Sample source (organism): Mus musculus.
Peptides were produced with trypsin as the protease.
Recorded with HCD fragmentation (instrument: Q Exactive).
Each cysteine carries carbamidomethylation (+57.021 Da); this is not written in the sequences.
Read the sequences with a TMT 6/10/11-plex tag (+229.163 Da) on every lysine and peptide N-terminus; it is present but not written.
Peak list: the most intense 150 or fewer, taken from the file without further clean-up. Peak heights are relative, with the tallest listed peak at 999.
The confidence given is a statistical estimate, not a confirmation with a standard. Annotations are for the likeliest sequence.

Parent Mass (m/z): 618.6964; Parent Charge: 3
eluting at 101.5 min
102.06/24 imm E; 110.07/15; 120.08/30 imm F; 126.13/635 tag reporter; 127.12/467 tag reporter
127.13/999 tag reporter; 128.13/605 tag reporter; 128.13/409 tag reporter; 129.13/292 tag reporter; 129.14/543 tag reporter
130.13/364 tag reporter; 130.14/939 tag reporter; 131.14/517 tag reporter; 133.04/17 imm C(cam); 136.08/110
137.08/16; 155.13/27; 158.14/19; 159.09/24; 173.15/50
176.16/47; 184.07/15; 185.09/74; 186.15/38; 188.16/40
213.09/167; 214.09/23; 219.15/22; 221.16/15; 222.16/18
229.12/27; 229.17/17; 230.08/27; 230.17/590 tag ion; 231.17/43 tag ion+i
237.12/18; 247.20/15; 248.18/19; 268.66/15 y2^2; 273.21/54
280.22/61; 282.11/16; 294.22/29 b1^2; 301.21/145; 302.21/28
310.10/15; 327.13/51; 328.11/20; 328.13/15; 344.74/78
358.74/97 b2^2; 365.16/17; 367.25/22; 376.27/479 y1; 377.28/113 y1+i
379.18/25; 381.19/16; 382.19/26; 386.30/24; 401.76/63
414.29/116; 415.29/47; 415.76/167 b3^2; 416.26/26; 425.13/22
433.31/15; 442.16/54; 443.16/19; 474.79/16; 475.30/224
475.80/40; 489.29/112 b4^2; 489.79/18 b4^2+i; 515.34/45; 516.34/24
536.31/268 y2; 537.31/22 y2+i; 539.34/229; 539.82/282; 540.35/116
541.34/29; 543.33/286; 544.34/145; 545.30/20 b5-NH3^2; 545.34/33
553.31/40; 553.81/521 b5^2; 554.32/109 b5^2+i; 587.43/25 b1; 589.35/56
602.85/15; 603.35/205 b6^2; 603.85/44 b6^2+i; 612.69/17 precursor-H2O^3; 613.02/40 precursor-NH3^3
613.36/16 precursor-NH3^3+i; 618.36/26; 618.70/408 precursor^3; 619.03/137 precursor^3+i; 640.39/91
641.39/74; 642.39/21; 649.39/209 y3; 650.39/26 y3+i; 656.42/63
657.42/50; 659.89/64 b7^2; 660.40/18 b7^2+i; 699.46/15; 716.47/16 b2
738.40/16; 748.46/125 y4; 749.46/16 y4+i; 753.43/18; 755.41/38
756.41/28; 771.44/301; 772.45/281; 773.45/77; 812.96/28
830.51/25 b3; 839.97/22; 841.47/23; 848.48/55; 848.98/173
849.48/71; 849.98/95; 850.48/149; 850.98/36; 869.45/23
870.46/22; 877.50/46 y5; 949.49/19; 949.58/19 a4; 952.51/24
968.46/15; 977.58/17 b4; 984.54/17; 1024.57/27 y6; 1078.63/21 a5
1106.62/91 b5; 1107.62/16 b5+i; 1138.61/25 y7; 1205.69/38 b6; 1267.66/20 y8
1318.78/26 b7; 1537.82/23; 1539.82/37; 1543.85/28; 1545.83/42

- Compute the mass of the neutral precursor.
  From (m/z − 1.00728) × 3 we get 1853.067 Da.

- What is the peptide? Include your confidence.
  KENFEVLCK 0.99

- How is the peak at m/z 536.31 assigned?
  m/z 536.31, ion y2, the last 2 residues (CK), charge 1+.

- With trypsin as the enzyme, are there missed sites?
  1, after K1.